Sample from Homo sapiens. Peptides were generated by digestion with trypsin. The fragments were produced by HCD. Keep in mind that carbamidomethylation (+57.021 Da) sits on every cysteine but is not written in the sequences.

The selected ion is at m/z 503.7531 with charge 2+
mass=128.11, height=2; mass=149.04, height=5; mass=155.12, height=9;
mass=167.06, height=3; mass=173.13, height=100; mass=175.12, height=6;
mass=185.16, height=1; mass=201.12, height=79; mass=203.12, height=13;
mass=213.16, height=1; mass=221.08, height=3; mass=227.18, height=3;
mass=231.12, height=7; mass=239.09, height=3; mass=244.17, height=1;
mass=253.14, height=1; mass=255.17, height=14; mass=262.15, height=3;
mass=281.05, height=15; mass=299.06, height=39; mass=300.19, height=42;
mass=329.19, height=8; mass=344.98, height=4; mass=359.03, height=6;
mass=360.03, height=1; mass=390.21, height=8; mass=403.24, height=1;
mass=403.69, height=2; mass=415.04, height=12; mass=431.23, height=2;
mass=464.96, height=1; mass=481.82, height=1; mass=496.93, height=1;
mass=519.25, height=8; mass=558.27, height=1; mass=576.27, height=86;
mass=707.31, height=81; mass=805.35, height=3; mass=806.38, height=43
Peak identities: 173.13 a2; 576.27 y5; 707.31 y6; 201.12 b2; 806.38 y7; 300.19 b3; 203.12 VM-CO internal; 390.21 y3; 519.25 y4; 231.12 VM internal; 175.12 y1; 262.15 y2; 403.69 y7^2; 431.23 b4; 185.16 LV-CO internal; 558.27 y5-H2O; 403.24 a4; 213.16 LV internal
Putative IDs:
1) SLVMGEQSR - 99%
Mods: none | Chemical formula: C40H71N13O15S | Calculated monoisotopic mass: 1005.4913 Da | Precursor error: +0.3 ppm | Cleavages seen: 7 of 8 | Species: Homo sapiens | Neutral mass: 1005.492 Da